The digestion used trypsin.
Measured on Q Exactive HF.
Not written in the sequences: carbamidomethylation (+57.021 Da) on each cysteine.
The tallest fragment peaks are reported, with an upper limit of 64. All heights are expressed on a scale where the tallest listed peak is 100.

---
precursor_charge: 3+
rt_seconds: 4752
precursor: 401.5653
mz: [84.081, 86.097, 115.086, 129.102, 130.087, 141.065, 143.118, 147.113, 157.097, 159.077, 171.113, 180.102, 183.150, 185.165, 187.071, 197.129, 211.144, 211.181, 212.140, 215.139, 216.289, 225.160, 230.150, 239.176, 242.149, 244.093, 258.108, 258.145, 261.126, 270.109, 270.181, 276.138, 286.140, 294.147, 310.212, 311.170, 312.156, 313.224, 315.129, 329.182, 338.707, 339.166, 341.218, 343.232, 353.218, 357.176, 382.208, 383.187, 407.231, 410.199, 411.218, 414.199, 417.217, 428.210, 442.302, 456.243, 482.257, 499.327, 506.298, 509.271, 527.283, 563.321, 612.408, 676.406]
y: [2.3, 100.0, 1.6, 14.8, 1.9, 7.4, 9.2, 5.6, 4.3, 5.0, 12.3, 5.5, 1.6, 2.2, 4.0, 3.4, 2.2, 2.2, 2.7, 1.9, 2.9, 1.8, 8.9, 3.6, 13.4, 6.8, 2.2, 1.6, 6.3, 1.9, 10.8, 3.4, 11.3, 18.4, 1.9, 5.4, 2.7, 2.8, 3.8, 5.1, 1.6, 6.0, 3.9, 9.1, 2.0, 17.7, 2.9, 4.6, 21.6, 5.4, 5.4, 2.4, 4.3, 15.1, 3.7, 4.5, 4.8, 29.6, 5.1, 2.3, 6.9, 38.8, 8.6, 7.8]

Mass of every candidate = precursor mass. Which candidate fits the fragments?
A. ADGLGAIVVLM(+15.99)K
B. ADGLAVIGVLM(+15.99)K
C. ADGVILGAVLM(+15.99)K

B - ADGLAVIGVLM(+15.99)K.

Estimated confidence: 0.99
Assignments: 84.081 (imm. K-NH3); 86.097 (imm. L/I); 129.102 (y1-H2O); 130.087 (y1-NH3); 143.118 (GL-CO internal); 147.113 (y1); 157.097 (GV internal); 159.077 (a2); 171.113 (GL internal); 187.071 (b2); 230.150 (y2-CH4SO); 242.149 (GLA internal); 244.093 (b3); 261.126 (LM(+15.99) internal); 270.181 (VIG internal); 276.138 (y2-H2O); 286.140 (DGL internal); 294.147 (y2); 329.182 (a4); 338.707 (y6 2+); 339.166 (b4-H2O); 341.218 (GLAV internal); 343.232 (y3-CH4SO); 357.176 (b4); 407.231 (y3); 410.199 (b5-H2O); 417.217 (GVLM(+15.99) internal); 428.210 (b5); 442.302 (y4-CH4SO); 506.298 (y4); 509.271 (b6-H2O); 527.283 (b6); 563.321 (y5); 612.408 (y6-CH4SO); 676.406 (y6)